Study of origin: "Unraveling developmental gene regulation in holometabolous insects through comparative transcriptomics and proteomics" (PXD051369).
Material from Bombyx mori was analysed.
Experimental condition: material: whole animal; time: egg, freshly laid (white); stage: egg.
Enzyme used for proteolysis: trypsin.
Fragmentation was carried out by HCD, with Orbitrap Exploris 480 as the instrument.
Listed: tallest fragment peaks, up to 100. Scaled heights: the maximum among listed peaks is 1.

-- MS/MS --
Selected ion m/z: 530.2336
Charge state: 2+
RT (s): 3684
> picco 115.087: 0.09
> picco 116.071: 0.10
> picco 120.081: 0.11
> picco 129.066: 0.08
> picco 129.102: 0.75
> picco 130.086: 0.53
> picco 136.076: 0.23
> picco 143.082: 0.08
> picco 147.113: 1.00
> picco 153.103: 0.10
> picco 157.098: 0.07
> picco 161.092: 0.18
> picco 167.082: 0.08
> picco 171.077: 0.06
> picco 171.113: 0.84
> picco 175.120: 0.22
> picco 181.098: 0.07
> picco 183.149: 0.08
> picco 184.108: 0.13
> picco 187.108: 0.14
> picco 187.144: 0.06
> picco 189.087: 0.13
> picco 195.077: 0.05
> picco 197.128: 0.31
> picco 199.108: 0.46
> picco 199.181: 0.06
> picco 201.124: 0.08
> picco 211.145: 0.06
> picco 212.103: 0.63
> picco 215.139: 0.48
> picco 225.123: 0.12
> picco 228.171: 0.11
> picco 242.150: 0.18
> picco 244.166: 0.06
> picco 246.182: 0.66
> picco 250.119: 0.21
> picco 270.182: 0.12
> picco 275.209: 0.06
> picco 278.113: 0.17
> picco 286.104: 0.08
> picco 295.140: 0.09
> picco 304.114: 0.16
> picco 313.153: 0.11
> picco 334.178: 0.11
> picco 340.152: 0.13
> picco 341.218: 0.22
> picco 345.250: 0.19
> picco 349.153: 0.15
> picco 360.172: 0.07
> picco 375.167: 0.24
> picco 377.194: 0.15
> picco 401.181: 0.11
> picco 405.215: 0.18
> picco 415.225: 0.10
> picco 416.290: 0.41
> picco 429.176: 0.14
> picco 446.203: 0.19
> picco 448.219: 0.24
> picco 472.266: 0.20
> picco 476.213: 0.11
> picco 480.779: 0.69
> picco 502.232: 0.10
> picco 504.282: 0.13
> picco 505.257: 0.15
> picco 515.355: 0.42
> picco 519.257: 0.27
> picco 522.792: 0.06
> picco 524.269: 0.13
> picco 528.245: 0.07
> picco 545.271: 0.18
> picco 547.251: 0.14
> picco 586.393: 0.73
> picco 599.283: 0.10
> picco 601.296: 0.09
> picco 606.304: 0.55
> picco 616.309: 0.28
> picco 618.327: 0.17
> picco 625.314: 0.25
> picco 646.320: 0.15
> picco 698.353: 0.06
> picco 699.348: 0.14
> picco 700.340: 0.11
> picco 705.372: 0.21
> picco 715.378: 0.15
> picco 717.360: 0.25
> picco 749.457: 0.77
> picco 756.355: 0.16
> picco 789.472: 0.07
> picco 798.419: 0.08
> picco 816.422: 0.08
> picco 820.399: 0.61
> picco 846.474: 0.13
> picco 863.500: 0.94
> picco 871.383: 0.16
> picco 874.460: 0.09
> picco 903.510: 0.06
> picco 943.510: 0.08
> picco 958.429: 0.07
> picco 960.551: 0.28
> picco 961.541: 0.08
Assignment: TSDMTFMAR
Confidence: 90%
Other possibilities: none
PTMs: none
Chemical formula: C43H70N12O15S2
Calculated mass: 1058.4525 Da
Precursor error: +0.1 ppm
Intensity explained: 9%
Measured neutral mass: 1058.453 Da
Peak identities: 175.120 (y(1)), 377.194 (y(3)), 524.269 (y(4)), 625.314 (y(5)), 756.355 (y(6)), 871.383 (y(7)), 189.087 (b(2)), 304.114 (b(3)), 360.172 (y(3)-NH3), 171.077 (b(2)-H2O), 286.104 (b(3)-H2O), 161.092 (a(2)), 120.081 (imm(F))